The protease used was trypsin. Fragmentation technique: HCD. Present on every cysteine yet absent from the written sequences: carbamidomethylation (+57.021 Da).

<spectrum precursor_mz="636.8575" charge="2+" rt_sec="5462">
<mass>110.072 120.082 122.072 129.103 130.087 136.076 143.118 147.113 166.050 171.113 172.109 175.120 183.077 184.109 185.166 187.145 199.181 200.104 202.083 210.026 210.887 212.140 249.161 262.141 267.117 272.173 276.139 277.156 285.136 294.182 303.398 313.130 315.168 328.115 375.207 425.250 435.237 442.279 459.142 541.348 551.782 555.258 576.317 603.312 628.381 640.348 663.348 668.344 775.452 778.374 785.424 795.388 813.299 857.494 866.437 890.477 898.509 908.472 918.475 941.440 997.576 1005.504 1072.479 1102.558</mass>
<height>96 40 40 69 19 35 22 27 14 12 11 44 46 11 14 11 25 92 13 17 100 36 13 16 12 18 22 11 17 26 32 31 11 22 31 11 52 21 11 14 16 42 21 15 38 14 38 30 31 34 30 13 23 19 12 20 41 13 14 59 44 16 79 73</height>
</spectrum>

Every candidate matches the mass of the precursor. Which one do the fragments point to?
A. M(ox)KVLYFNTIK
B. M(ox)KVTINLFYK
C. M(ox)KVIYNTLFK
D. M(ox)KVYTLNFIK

Answer: C

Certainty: almost certain
Identified fragments:
120.082	F immonium
129.103	y1-H2O
130.087	y1-NH3
136.076	Y immonium
147.113	y1
212.140	b2-CH4SO
276.139	b2
277.156	y2-NH3
294.182	y2
375.207	b3
785.424	y6
866.437	b7
898.509	y7
997.576	y8